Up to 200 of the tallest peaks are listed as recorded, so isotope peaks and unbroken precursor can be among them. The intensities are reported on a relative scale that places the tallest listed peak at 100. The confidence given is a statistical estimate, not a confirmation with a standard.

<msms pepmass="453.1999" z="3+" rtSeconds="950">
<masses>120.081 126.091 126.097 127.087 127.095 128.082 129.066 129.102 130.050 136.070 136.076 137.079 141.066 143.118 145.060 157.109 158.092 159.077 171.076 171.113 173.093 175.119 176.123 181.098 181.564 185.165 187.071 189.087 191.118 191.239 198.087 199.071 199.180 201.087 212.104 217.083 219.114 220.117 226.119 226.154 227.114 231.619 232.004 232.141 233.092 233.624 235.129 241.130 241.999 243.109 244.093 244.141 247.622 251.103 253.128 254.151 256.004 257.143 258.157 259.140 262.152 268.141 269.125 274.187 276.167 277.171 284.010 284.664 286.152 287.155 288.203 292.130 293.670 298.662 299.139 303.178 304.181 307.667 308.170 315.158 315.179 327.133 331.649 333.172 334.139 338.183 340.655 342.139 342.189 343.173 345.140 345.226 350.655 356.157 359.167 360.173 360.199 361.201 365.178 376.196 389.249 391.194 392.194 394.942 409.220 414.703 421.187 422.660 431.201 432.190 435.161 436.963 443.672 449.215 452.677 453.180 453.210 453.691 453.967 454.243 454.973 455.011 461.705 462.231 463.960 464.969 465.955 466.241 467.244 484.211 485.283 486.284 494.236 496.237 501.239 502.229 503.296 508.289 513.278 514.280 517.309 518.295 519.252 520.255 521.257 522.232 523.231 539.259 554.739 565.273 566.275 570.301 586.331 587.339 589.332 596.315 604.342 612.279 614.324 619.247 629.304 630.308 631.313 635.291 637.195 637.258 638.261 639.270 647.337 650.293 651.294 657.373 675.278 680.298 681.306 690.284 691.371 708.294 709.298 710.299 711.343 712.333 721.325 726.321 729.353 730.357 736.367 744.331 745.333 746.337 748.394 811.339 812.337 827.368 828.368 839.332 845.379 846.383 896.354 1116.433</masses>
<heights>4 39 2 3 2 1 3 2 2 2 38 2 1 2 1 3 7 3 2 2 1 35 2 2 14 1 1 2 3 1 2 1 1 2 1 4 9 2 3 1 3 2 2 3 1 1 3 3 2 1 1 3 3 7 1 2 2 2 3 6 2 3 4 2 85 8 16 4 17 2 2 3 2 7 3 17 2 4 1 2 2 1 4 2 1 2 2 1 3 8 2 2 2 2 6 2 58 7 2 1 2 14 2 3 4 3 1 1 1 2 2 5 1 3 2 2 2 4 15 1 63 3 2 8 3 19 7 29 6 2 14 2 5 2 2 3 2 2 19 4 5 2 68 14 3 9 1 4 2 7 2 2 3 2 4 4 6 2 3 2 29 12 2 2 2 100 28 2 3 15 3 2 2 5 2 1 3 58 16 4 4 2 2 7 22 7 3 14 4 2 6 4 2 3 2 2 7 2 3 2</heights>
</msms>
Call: SRDYDAMGADTR
P(correct): 99%
Runners-up: nothing close
Chemical formula: C53H84N18O22S; Monoisotopic mass: 1356.5728 Da; Precursor error: +3.7 ppm; Bond coverage: 10 of 11; From protein: RuvB-like protein 2 (RVB2, Q12464); Protein positions: 209-220; Measured neutral mass: 1356.578 Da
Assigned peaks:
175.119	y1
276.167	y2
391.194	y3
462.231	y4
231.619	y4++
519.252	y5
650.293	y6
721.325	y7
244.141	b2
359.167	b3
522.232	b4
637.258	b5
708.294	b6
839.332	b7
896.354	b8
157.109	y1-H2O
158.092	y1-NH3
258.157	y2-H2O
259.140	y2-NH3
501.239	y5-H2O
502.229	y5-NH3
227.114	b2-NH3
342.139	b3-NH3
619.247	b5-H2O
690.284	b6-H2O
494.236	a4
680.298	a6
811.339	a7
129.066	internal GA
159.077	internal DA-CO
187.071	internal DA
189.087	internal DT-CO
199.071	internal DT-H2O
217.083	internal DT
244.093	internal GAD
345.140	internal GADT
136.076	immonium Y
137.079	immonium Y isotope
176.123	y1 isotope
277.171	y2 isotope
360.173	b3 isotope
392.194	y3 isotope
520.255	y5 isotope
521.257	y5 2nd isotope
523.231	b4 isotope
638.261	b5 isotope
639.270	b5 2nd isotope
651.294	y6 isotope
681.306	a6 isotope
709.298	b6 isotope
710.299	b6 2nd isotope
812.337	a7 isotope

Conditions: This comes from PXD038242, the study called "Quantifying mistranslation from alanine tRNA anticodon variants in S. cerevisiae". Sample source (organism): Saccharomyces cerevisiae. Sample details: material: cells; medium: medium lacking leucine and uracil. Proteins were subjected to digestion with trypsin. Instrument used: Orbitrap Eclipse. Fragmentation used: HCD.